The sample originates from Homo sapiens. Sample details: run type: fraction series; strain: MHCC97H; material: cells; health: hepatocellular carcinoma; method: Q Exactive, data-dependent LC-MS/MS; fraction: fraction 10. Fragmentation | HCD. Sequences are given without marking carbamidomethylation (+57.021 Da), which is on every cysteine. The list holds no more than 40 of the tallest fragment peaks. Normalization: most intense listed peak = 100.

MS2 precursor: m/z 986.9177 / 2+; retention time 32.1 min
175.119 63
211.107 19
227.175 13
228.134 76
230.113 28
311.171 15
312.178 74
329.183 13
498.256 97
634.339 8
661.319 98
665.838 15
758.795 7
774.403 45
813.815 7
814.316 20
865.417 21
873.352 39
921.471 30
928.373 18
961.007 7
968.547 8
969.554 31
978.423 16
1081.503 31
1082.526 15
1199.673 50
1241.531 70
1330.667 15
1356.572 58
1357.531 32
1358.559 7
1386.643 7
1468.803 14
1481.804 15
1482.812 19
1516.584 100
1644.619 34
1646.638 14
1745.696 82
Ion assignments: y1 at 175.119 | y2 at 312.178 | y3 at 498.256 | y4 at 661.319 | y5 at 774.403 | y6 at 921.471 | y7 at 1081.503 | y8 at 1241.531 | y10 at 1516.584 | y10^2 at 758.795 | y12 at 1745.696 | y12^2 at 873.352 | b2 at 228.134 | b3 at 329.183 | y11-18^2 at 813.815 | y11-17^2 at 814.316 | y13-18^2 at 928.373 | b2-17 at 211.107 | b3-18 at 311.171 | int(QT) at 230.113
Assignment: VQTQCDCCFLYWHR [very high, 99%]
Modifications: only the fixed ones | Calculated mass: 1971.8178 Da | Share of listed intensity explained: 70% | Bond coverage: 11 of 13 | Neutral mass: 1971.821 Da | Order not shown by the fragments: V1-Q2, C5-D6